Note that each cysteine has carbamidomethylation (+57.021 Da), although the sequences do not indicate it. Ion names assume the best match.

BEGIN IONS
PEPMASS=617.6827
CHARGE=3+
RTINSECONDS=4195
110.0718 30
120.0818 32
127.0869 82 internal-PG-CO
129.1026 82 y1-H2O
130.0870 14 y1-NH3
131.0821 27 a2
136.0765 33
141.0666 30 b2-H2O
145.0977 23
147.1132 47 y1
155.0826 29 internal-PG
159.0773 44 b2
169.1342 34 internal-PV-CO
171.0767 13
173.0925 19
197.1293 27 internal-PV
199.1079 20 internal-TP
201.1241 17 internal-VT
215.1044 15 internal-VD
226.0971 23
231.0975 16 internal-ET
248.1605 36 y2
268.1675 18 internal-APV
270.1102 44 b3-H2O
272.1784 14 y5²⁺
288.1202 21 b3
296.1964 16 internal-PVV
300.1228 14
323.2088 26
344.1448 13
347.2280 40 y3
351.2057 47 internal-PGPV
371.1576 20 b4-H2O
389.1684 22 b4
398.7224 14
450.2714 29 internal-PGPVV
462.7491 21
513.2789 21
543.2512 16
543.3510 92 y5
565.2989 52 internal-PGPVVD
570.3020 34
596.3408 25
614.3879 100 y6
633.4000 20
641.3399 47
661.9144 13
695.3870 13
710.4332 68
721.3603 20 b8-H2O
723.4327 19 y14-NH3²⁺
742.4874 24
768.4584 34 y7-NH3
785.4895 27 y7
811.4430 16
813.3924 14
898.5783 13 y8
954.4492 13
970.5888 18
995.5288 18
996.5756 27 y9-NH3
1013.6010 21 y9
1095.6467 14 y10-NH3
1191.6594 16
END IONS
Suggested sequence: ASETPGPVVDLK[Carbamyl]APVVTK (prob. 90%)
Modifications: carbamylation on K12
Elemental formula: C82H139N21O27
Error: +6.1 ppm
Share of listed intensity explained: 66%
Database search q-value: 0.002
Protein: Titin (TTN, A0ABM5EUM0)
Observed mass: 1850.026 Da
Order not fixed by the main ion series: A1-S2, P5-V9, P14-V15

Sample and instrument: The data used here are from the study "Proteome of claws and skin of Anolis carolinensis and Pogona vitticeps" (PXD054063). The study covers Anolis carolinensis and Pogona vitticeps. Experimental condition: material: back skin. Digest: trypsin. Mass spectrometer: Orbitrap Exploris 480. Fragmentation method: HCD.